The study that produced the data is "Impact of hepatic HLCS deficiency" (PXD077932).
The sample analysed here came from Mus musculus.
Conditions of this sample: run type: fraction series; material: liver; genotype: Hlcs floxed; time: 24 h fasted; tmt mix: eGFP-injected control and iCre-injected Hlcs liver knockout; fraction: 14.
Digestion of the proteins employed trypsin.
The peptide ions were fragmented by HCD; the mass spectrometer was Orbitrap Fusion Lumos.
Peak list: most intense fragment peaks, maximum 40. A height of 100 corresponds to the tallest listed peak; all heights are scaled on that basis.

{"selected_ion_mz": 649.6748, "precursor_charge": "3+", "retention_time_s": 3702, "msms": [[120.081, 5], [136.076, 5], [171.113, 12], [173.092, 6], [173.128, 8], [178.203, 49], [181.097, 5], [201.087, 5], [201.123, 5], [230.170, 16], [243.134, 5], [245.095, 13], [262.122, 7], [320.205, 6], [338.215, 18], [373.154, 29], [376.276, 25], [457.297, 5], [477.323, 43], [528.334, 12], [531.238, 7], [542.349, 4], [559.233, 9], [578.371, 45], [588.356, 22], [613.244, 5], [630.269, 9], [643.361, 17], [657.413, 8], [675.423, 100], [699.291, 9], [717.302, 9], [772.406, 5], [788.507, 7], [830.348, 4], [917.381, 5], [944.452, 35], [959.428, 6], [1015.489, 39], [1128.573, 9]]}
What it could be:
  AEPM[+15.9949]QWASLELPTTK[+229.1629] (0.90)
Modified residues: oxidation on M4 and a TMT 6/10/11-plex tag on K15
Elemental formula: C84[13C]4H140N19[15N]O27S
Precursor error: +0.2 ppm
Intensity explained: 58%
Backbone bonds with an ion: 8 of 14
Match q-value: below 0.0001
Protein's organism: Mus musculus
Observed mass: 1946.003 Da
Order not shown by the fragments: A1-E2, P3-A7, L9-E10
Fragment matches: 173.092 [a2+] | 173.128 [int. SL-CO] | 201.087 [b2+] | 201.123 [int. SL] | 230.170 [whole tag] | 243.134 [int. LE] | 245.095 [int. PM[+15.9949]] | 338.215 [y4++] | 373.154 [int. PM[+15.9949]Q] | 376.276 [y1+] | 477.323 [y2+] | 559.233 [int. PM[+15.9949]QW] | 578.371 [y3+] | 630.269 [int. PM[+15.9949]QWA] | 657.413 [y4-H2O+] | 675.423 [y4+] | 717.302 [int. PM[+15.9949]QWAS] | 788.507 [y5+] | 830.348 [b7+] | 917.381 [b8+]